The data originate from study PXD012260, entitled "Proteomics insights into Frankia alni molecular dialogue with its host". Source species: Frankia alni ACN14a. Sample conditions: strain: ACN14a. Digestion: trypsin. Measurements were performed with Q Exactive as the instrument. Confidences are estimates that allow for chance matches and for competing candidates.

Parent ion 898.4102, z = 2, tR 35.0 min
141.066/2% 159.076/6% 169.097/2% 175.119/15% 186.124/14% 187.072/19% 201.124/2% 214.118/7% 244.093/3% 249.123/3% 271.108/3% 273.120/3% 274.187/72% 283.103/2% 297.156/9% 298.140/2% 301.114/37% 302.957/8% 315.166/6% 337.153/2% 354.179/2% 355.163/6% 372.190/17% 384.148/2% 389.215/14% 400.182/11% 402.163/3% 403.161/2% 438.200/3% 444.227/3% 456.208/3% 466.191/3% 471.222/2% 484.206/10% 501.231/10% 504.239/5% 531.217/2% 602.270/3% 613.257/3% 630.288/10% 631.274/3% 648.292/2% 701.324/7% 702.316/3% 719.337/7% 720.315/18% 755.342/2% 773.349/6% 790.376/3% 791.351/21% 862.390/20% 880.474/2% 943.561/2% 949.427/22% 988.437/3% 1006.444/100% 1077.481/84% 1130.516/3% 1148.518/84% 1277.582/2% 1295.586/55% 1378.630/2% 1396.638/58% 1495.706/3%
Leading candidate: GENVTFAAGSAASEDDVR - 0.99
Molecular formula: C73H114N22O31 | Precursor mass error: +2.1 ppm | Intensity explained: 92% | Protein: Oxidoreductase, short-chain dehydrogenase/reductase (FRAAL4026, Q0RIK0) | Position in protein: 56-73 | Taxon: Frankia alni | Observed mass: 1794.806 Da | Stretches of unproven order: G1-E2, S13-E14
Annotation:
159.076: a(2)
175.119: y(1)
186.124: internal NV-28
187.072: b(2)
201.124: internal VT
214.118: internal NV
244.093: internal EN
249.123: internal TF
273.120: a(3)
274.187: y(2)
283.103: b(3)-18
297.156: internal NVT-18
301.114: b(3)
315.166: internal NVT
372.190: y(3)-17
389.215: y(3)
400.182: b(4)
484.206: b(5)-17
501.231: b(5)
504.239: y(4)
630.288: b(6)-18
631.274: b(6)-17
701.324: b(7)-18
702.316: b(7)-17
719.337: b(7)
720.315: y(6)
773.349: b(8)-17
790.376: b(8)
791.351: y(7)
862.390: y(8)
949.427: y(9)
988.437: b(11)-17
1006.444: y(10)
1077.481: y(11)
1130.516: y(12)-18
1148.518: y(12)
1277.582: y(13)-18
1295.586: y(13)
1378.630: y(14)-18
1396.638: y(14)
1495.706: y(15)